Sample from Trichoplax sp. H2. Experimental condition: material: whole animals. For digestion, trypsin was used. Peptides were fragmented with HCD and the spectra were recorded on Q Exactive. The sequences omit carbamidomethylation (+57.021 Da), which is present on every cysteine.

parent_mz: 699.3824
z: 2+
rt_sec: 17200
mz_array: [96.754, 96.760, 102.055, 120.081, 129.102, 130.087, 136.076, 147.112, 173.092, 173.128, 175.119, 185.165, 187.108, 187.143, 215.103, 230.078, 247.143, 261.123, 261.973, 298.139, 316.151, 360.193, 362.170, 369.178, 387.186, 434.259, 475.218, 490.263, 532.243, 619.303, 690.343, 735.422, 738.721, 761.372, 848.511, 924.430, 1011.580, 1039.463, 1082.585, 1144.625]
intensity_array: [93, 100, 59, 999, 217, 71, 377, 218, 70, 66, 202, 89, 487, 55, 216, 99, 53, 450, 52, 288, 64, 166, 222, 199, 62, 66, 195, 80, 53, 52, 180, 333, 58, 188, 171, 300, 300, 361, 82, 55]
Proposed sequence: DVTAYLTSITSVK
Match probability: 99%
PTMs: none
Calculated monoisotopic mass: 1396.7450 Da
Explained intensity: 42%
Bonds covered: 7 of 12
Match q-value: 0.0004
Protein match: Uncharacterized protein (TRIADDRAFT_62006, B3SCK6)
Precursor neutral mass: 1396.750 Da
Order not fixed by the main ion series: D1-V2, T7-I9, T10-V12
Matched peaks:
- 147.112: y1
- 434.259: y4
- 735.422: y7
- 848.511: y8
- 1011.580: y9
- 215.103: b2
- 316.151: b3
- 387.186: b4
- 129.102: y1-H2O
- 130.087: y1-NH3
- 298.139: b3-H2O
- 369.178: b4-H2O
- 532.243: b5-H2O
- 187.108: a2
- 136.076: immonium Y